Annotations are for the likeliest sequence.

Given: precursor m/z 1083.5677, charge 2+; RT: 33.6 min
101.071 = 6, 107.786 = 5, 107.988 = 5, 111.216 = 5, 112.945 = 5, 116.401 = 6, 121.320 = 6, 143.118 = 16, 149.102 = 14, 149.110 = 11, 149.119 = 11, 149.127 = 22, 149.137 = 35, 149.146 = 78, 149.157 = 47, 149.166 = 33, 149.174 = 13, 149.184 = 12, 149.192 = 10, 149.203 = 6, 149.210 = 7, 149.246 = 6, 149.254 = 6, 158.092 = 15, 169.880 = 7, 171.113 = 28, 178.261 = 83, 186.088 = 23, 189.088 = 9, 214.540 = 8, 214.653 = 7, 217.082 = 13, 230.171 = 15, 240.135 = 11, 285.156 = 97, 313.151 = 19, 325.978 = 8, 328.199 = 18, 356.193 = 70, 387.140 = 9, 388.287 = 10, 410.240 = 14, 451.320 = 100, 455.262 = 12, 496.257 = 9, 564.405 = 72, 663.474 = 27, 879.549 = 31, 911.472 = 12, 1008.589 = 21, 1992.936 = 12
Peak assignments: y1 +K[TMTpro] = 451.32, y2 +I = 564.41, y3 +V = 663.47, y5 +SE = 879.55, y6 +E = 1008.59, b2 +AV = 171.11, b3 +N = 285.16, b4 +A = 356.19, b5 +V = 455.26, a2 = 143.12, a4 = 328.20, internal-NA-CO = 158.09, internal-NA = 186.09, internal-TS = 189.09, internal-SE = 217.08, imm(Q) = 101.07
What it could be:
  AVNAVGTSENSQESEVIK[TMTpro]	0.99
Modified residues: a TMTpro tag on K18 | Molecular formula: C84[13C]7H153N23[15N]2O35 | Calculated mass: 2165.1136 Da | Backbone bonds with an ion: 9 of 17 | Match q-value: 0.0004 | Organism: Mus musculus | Precursor neutral mass: 2165.121 Da

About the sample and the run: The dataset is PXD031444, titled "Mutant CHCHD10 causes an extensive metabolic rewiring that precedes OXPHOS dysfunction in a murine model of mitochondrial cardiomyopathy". Sampled organism(s): Mus musculus. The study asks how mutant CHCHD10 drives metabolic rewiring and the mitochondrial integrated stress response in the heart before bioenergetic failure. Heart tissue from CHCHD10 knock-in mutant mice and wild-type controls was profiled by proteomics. enzyme=trypsin. Data were collected with HCD fragmentation on Orbitrap Fusion Lumos.